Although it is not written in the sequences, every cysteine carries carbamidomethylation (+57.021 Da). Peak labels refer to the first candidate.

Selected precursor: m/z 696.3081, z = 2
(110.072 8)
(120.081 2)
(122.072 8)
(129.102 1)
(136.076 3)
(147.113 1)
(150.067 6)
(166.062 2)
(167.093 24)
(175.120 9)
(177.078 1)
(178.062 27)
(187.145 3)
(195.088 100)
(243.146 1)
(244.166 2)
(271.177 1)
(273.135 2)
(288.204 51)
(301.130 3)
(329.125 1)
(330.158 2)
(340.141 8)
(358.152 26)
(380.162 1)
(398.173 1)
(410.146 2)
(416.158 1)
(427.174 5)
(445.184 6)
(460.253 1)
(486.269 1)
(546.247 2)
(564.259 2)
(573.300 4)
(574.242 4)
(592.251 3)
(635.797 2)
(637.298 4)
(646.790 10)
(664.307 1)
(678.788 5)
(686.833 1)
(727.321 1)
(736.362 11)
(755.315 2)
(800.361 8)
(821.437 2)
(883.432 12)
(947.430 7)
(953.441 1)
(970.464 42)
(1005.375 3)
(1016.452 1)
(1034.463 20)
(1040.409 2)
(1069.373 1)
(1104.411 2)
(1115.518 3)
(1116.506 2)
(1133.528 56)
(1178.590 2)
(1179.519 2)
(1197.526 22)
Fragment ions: 195.09 b2; 1133.53 y9-CH4SO; 288.20 y2; 970.46 y8-CH4SO; 358.15 b3; 167.09 a2; 1197.53 y9; 1034.46 y8; 883.43 y7-CH4SO; 736.36 y6-CH4SO; 175.12 y1; 110.07 imm(H); 800.36 y6; 340.14 b3-H2O; 947.43 y7; 445.18 b4; 427.17 b4-H2O; 574.24 b5-H2O; 573.30 y5-CH4SO; 637.30 y5; 136.08 imm(Y); 592.25 b5; 301.13 int HY; 564.26 a5; 120.08 imm(F); 755.32 b6; 1179.52 y9-H2O; 1040.41 b9-CH4SO; 273.14 int HY-CO; 1104.41 b9; 330.16 a3; 664.31 parent-CH4SO^2+; 271.18 y2-NH3; 1016.45 y8-H2O; 380.16 int YSF-H2O; 398.17 int YSF; 177.08 b2-H2O; 486.27 y4-CH4SO; 727.32 a6
Call: GHYSFYSM(ox)DIR
Probability correct: 99%
Modified residues: oxidation on M8
Formula: C62H86N16O19S
Source protein: Bactericidal permeability-increasing protein (BPI, P17213)
Species: Homo sapiens
Residues the ladder does not order: G1-H2, S7-D9

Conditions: The sample analysed here came from Homo sapiens. Recorded for this sample: material: stimulated saliva; extract: LysC and trypsin digest; method: nano-LC C18 reversed phase, Q Exactive HF, top12 DDA HCD. The digestion used trypsin. Note that fragmentation was by HCD.